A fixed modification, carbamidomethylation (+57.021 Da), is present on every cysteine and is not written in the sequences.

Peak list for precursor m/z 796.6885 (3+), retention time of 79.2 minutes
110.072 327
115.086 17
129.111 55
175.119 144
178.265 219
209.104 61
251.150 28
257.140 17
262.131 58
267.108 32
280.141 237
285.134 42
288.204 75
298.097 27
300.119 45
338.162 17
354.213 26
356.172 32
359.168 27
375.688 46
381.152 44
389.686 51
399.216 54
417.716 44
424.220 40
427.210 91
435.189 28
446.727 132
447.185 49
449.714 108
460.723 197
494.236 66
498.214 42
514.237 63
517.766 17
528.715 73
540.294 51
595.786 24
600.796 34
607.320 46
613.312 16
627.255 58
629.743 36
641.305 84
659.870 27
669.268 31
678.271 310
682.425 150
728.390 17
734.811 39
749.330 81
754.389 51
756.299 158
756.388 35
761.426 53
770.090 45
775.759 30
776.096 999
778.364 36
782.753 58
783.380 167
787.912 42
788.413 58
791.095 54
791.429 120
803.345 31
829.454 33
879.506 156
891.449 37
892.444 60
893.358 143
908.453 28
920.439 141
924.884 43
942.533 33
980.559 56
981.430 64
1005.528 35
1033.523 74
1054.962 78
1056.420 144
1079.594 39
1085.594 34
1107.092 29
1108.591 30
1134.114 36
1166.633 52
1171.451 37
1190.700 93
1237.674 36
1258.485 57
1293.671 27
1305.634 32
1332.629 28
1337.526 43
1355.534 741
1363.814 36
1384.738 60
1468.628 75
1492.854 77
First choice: AAHFLNEHLPSDYHEECYR
Confidence: 99%
Formula: C105H146N30O33S
Theoretical neutral mass: 2387.0389 Da
Share of listed intensity explained: 53%
Bonds covered: 15 of 18
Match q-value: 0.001
Measured neutral mass: 2387.044 Da
Termini: one end was not made by the enzyme
Peaks accounted for: imm H 110.072, a2 115.086, y1 175.119, int(AH) 209.104, int(HL) 251.150, int(HF-CO) 257.140, b3-H2O 262.131, int(EH) 267.108, b3 280.141, int(HF) 285.134, int(PSD) 300.119, int(AHF) 356.172, int(NEH) 381.152, a4 399.216, b4 427.210, y6²⁺ 447.185, b8²⁺ 460.723, int(LNEH) 494.236, y3 498.214, y7²⁺ 528.715, b5 540.294, b11-NH3²⁺ 600.796, y4 627.255, y9²⁺ 629.743, y10-H2O²⁺ 669.268, y10²⁺ 678.271, y11²⁺ 734.811, y17³⁺ 749.330, y5 756.299, b7 783.380, y12²⁺ 803.345, a8 892.444, y6 893.358, b8 920.439, y14²⁺ 924.884, y15²⁺ 981.430, a9 1005.528, b9 1033.523, y16²⁺ 1054.962, y7 1056.420, y8 1171.451, y9 1258.485, b12 1332.629, y10-H2O 1337.526, y10 1355.534, y11 1468.628

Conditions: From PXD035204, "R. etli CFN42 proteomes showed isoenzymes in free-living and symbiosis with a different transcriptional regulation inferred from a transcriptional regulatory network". Sample: Rhizobium etli CFN 42. Enzyme: trypsin. Acquired on LTQ with HCD.